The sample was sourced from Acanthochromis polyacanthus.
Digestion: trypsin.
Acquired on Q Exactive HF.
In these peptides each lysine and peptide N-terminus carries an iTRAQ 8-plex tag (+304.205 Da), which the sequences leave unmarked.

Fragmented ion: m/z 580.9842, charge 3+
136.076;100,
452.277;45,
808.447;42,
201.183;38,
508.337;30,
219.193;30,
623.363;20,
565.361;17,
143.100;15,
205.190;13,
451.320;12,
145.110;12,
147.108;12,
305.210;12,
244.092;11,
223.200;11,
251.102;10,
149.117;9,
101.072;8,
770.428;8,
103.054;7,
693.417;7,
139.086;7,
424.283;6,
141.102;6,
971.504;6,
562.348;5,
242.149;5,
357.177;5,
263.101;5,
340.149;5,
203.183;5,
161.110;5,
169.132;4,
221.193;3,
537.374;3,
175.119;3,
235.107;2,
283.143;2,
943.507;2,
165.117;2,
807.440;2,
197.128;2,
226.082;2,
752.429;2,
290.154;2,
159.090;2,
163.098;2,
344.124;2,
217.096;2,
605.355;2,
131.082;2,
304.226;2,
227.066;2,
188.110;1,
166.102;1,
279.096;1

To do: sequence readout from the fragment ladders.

The precursor, m/z 580.9842 with charge state 3+, has neutral mass 1739.931 Da.

y series (read from the C-terminus; start 19.018, water plus a proton):
y1 451.320: +432.302 = K(+304.21)
y2 508.337: +57.017 = G
y3 623.363: +115.026 = D
y4 770.428: +147.065 = F
From the last y ion up to MH+: 970.51 = an unread stretch

b ions in order from the N-terminus, measured from a proton (1.007):
b1 452.277: +451.270 = F with the terminal +304.21
b2 565.361: +113.084 = L/I
b3 693.417: +128.056 = Q
b4 808.447: +115.030 = D
b5 971.504: +163.057 = Y

This spectrum was matched to FLQDYFDGK, which has a computed mass of 1739.934 Da. The masses do not tell L from I, so that choice is not read from the ladders.

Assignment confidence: very strong
Peaks accounted for: 451.320 -> y1+, 508.337 -> y2+, 623.363 -> y3+, 770.428 -> y4+, 452.277 -> b1+, 565.361 -> b2+, 693.417 -> b3+, 808.447 -> b4+, 971.504 -> b5+, 605.355 -> y3-H2O+, 752.429 -> y4-H2O+, 424.283 -> a1+, 537.374 -> a2+, 943.507 -> a5+, 235.107 -> internal-FD-CO, 242.149 -> internal-LQ, 244.092 -> internal-QD, 251.102 -> internal-DY-CO, 263.101 -> internal-FD, 279.096 -> internal-DY, 357.177 -> internal-LQD, 101.072 -> immonium Q, 136.076 -> immonium Y, 305.210 -> tag ion